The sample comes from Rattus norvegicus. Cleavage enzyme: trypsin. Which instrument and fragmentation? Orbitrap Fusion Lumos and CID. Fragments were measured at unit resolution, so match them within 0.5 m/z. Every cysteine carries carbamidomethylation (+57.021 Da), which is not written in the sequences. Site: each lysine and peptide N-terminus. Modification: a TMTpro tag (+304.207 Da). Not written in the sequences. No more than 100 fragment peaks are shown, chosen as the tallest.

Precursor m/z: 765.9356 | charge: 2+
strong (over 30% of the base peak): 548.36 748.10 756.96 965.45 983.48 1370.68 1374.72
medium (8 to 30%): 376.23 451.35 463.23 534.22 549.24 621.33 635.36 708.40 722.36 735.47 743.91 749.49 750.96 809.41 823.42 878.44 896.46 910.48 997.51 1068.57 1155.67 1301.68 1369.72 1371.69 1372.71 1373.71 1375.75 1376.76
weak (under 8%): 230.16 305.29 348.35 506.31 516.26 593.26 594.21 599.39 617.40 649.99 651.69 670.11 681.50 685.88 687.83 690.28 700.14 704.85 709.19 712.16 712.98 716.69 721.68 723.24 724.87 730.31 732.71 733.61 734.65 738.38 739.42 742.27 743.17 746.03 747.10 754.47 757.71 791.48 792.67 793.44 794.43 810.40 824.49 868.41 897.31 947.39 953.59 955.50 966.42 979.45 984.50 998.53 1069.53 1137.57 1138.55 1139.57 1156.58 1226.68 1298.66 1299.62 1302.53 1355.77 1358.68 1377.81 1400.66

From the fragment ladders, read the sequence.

With m/z 765.9356 and charge 2+, the precursor has a neutral mass of 1529.857 Da.

y ions: C-terminus first, starting mass water plus a proton (19.018):
y1 451.35: +432.33 = K(+304.21)
y2 548.36: +97.01 = P
y3 635.36: +87.00 = S
y4 722.36: +87.00 = S
y5 823.42: +101.06 = T
y6 910.48: +87.06 = S
y7 997.51: +87.03 = S
y8 1068.57: +71.06 = A
y9 1155.67: +87.10 = S
Intact peptide (MH+) less the final y ion: 375.19 = A with the terminal +304.21

b series (read from the N-terminus; start 1.007, a proton):
b1 376.23: +375.22 = A with the terminal +304.21
b2 463.23: +87.00 = S
b3 534.22: +70.99 = A
b4 621.33: +87.11 = S
b5 708.40: +87.07 = S
b6 809.41: +101.01 = T
b7 896.46: +87.05 = S
b8 983.48: +87.02 = S
End of the b ladder to MH+ - H2O: 529.37 = a mass that would fit K(+304.21) + P

Match = ASASSTSSPK, mass (calc.) = 1529.855 Da.

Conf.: 99%
Assignments:
- 376.23: b1
- 451.35: y1
- 463.23: b2
- 506.31: a3
- 516.26: b3-H2O
- 534.22: b3
- 548.36: y2
- 549.24: y2 M+1
- 593.26: a4
- 617.40: y3-H2O
- 621.33: b4
- 635.36: y3
- 690.28: b5-H2O
- 708.40: b5
- 722.36: y4
- 723.24: y4 M+1
- 756.96: prec-H2O²⁺
- 791.48: b6-H2O
- 792.67: b6-H2O M+1
- 809.41: b6
- 810.40: b6 M+1
- 823.42: y5
- 824.49: y5 M+1
- 868.41: a7
- 878.44: b7-H2O
- 896.46: b7
- 897.31: b7 M+1
- 910.48: y6
- 955.50: a8
- 965.45: b8-H2O
- 966.42: b8-H2O M+1
- 979.45: y7-H2O
- 983.48: b8
- 984.50: b8 M+1
- 997.51: y7
- 998.53: y7 M+1
- 1068.57: y8
- 1069.53: y8 M+1
- 1137.57: y9-H2O
- 1155.67: y9
- 1156.58: y9 M+1